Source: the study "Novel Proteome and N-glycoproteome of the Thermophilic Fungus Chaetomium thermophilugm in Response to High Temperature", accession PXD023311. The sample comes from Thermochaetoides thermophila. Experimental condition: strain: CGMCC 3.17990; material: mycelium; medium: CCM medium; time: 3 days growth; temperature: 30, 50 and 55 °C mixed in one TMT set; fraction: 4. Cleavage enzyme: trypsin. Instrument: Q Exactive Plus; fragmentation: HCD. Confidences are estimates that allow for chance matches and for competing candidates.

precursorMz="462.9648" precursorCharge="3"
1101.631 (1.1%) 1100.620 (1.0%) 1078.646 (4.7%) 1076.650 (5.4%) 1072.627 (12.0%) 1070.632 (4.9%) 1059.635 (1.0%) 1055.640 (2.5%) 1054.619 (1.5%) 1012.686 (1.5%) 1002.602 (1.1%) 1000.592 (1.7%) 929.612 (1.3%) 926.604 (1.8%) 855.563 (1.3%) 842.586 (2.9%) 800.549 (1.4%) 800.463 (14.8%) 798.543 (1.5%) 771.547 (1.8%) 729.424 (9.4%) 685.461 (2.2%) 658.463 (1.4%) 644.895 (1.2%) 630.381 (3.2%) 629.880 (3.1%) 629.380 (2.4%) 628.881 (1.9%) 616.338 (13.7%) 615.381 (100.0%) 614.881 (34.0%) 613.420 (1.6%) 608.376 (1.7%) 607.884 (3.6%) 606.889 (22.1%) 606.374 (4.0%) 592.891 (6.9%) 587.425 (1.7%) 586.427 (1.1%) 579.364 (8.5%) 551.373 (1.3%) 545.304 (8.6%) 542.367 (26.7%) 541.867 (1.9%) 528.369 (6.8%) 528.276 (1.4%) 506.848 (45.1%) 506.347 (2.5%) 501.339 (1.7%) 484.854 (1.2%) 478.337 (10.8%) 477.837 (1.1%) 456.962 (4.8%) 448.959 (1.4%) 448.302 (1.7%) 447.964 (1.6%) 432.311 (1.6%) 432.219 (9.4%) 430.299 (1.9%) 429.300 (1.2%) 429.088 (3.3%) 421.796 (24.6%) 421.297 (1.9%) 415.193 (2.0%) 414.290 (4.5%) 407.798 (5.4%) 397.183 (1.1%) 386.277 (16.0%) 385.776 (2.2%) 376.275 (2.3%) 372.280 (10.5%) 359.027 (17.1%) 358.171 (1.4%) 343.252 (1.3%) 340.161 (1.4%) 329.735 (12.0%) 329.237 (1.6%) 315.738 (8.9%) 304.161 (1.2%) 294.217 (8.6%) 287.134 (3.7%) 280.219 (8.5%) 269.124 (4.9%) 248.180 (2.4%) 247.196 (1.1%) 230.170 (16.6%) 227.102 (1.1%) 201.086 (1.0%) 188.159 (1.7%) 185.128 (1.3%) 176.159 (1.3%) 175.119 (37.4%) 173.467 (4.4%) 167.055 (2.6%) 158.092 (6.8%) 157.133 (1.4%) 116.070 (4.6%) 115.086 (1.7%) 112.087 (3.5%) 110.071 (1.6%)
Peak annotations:
m/z 175.119: y1 +R
m/z 304.161: y2 +E
m/z 432.219: y4 +GA
m/z 545.304: y5 +L
m/z 616.338: y6 +A
m/z 729.424: y7 +L
m/z 800.463: y8 +A
m/z 587.425: b1 +[TMT6plex]-K[TMT6plex]
m/z 294.217: b1++
m/z 658.463: b2 +A
m/z 329.735: b2++
m/z 771.547: b3 +L
m/z 386.277: b3++
m/z 842.586: b4 +A
m/z 421.796: b4++
m/z 478.337: b5++ +L
m/z 1012.686: b6 +G
m/z 506.848: b6++
m/z 542.367: b7++ +A
m/z 606.889: b8++ +E
m/z 158.092: y1-NH3
m/z 287.134: y2-NH3
m/z 358.171: y3-NH3
m/z 415.193: y4-NH3
m/z 528.276: y5-NH3
m/z 456.962: precursor-H2O+++
m/z 157.133: internal AL-CO
m/z 185.128: internal AL
m/z 201.086: internal AE
m/z 112.087: R-NH3 immonium
m/z 230.170: cleaved tag
Plausible peptides:
1) [TMT6plex]-K[TMT6plex]ALALGAER: 99%
Modifications: a TMT 6/10/11-plex tag on the N-terminus and a TMT 6/10/11-plex tag on K1
Bonds covered: 8 of 8
Stretches of unproven order: none